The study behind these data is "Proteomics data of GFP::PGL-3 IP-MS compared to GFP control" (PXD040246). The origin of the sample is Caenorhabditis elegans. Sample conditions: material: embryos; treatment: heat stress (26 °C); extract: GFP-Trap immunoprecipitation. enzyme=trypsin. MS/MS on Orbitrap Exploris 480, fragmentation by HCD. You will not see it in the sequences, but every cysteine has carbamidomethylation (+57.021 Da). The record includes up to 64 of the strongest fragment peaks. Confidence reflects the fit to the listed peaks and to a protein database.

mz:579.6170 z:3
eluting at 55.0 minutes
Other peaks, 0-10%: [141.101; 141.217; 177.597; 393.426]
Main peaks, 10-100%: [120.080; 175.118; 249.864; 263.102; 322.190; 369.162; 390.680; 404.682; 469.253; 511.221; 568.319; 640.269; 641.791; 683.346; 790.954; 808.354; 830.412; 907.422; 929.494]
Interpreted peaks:
- 120.080: imm. F
- 175.118: y(1)
- 263.102: internal FD
- 322.190: y(2)
- 369.162: b(7)(2+)
- 404.682: b(8)(2+)
- 469.253: y(3)
- 511.221: b(5)
- 568.319: y(4)
- 640.269: b(6)
- 683.346: y(5)
- 808.354: b(8)
- 830.412: y(6)
- 907.422: b(9)
- 929.494: y(7)
Leading candidate: TGTHNEPAVFDVFFR - 99%
Chemical formula: C80H113N21O23; Mass error: -1.5 ppm; Share of listed intensity explained: 87%; Bonds covered: 10 of 14; Organism: Caenorhabditis elegans; Observed mass: 1735.829 Da; Order not fixed by the main ion series: T1-N5